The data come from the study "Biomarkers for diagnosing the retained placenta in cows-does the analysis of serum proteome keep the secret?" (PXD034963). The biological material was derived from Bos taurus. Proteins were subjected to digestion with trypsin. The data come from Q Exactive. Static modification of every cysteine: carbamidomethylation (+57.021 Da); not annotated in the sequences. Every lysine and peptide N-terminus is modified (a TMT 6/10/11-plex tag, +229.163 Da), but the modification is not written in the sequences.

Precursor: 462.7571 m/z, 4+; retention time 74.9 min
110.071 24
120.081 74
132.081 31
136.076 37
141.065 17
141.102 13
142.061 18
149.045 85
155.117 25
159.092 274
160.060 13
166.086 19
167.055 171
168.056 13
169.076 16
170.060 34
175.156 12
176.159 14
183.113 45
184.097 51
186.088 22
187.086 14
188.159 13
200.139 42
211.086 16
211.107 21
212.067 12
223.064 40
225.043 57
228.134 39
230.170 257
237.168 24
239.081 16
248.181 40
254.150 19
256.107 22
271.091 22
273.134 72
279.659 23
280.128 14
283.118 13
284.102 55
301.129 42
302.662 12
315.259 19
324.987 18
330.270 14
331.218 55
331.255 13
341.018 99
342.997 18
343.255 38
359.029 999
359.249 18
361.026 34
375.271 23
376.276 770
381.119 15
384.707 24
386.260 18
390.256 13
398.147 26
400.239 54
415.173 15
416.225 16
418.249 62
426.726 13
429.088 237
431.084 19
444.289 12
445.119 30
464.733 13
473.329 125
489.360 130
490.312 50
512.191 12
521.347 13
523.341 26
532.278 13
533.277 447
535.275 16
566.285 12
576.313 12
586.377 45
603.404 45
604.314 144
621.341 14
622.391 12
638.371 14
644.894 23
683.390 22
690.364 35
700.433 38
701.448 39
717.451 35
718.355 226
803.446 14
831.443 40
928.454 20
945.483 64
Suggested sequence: TSDANINWNNLK [very strong, 99%]
PTMs: only the fixed ones | Mass error: +2.7 ppm | Matched intensity: 44% | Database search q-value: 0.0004 | Protein match: Serotransferrin (TF, Q29443) | Order not shown by the fragments: none
Annotation:
- 159.09: W immonium
- 230.17: cleaved tag
- 331.22: b1
- 359.25: y1-NH3
- 376.28: y1
- 390.26: a2
- 400.24: b2-H2O
- 415.17: int(NWN)
- 418.25: b2
- 489.36: y2
- 533.28: b3
- 586.38: y3-NH3
- 603.40: y3
- 604.31: b4
- 690.36: a5
- 717.45: y4
- 718.36: b5
- 803.45: a6
- 831.44: b6
- 928.45: b7-NH3
- 945.48: b7